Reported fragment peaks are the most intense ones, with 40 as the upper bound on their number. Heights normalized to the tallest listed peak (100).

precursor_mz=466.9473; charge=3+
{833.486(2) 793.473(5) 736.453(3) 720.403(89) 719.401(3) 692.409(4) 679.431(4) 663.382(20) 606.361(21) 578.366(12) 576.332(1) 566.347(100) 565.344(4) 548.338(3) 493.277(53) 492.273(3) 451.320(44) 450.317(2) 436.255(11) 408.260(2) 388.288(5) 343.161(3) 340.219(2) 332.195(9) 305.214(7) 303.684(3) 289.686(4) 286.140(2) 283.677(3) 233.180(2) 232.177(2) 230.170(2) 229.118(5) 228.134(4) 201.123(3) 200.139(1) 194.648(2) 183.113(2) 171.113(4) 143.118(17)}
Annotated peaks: 451.32: y(1) +K[TMTpro] | 566.35: y(2) +D | 283.68: y(2)(2+) | 679.43: y(3) +L | 340.22: y(3)(2+) | 736.45: y(4) +G | 793.47: y(5) +G | 436.26: b(1) +[TMTpro]-M | 493.28: b(2) +G | 606.36: b(3) +I | 663.38: b(4) +G | 720.40: b(5) +G | 833.49: b(6) +L | 548.34: y(2)-18 | 408.26: a(1) | 578.37: a(3) | 692.41: a(5) | 143.12: int(GI-28) | 171.11: int(GI) | 201.12: int(LD-28) | 228.13: int(GIG) | 229.12: int(LD) | 286.14: int(GLD) | 343.16: int(GGLD) | 305.21: whole tag
Likeliest peptide: [TMTpro]-MGIGGLDK[TMTpro]
Confidence in the match: very high
Alternative assignments: -
PTMs: a TMTpro tag on the N-terminus and a TMTpro tag on K8 | Calculated monoisotopic mass: 1397.8198 Da | Error: +0.2 ppm | Intensity explained: 90% | Bond coverage: 7 of 7 | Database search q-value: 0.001 | Protein match: Vesicle-fusing ATPase (Nsf, P46460) | Protein positions: 218-225 | Protein's organism: Mus musculus | Observed mass: 1397.820 Da

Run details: Sample organism: Mus musculus. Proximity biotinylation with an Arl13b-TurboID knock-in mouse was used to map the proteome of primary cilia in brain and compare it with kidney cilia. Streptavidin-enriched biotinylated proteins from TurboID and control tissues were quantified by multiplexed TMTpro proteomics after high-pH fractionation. Recorded for this sample: extract: streptavidin-enriched biotinylated proteins; fraction: fraction 8. Digestion of the proteins employed trypsin. These are HCD spectra.